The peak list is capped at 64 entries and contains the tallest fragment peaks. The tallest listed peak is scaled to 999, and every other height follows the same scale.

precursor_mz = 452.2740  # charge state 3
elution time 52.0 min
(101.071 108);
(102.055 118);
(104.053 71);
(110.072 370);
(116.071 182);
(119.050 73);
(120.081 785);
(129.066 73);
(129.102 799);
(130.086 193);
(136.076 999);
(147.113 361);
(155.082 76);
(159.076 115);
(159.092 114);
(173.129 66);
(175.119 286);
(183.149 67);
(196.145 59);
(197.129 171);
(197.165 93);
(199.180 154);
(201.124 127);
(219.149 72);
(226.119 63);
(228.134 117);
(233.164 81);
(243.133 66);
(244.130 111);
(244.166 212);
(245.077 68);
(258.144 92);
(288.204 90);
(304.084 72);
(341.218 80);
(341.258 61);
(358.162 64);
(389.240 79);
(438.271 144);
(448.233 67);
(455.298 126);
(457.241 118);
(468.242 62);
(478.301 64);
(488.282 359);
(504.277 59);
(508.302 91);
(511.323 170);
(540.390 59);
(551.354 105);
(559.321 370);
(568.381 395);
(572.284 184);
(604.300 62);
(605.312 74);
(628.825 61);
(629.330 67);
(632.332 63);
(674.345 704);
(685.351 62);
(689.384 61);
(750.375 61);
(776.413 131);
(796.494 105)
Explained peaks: 175.12 = y1 +R; 288.20 = y2 +L; 488.28 = y4 +GE[Methyl]; 559.32 = y5 +A; 674.35 = y6 +D; 341.26 = b3 +KVI; 455.30 = b4 +N; 568.38 = b5 +L; 796.49 = b7 +LD; 438.27 = b4-NH3; 219.15 = b4-H2O++; 551.35 = b5-NH3; 540.39 = a5; 341.22 = internal INL
Peptide matches:
- KVINLLDAGE[Methyl]LR, 85%
Mods: methylation on E10 | Cleavages seen: 8 of 11 | Residues the ladder does not order: K1-I3, G9-E10

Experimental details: Sample organism: Maribacter sp. MAR_2009_72. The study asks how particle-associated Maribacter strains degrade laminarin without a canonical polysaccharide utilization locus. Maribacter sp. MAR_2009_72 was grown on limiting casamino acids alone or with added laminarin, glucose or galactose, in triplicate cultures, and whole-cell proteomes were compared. Experimental condition: strain: MAR_2009_72 (DSM 29384); material: cells; medium: HaHa_100V with 0.3 g/L casamino acids; treatment: galactose; dose: 2 g/L; time: harvest at OD600 0.25. Protein cleavage by trypsin. Instrument: Q Exactive HF; fragmentation: HCD.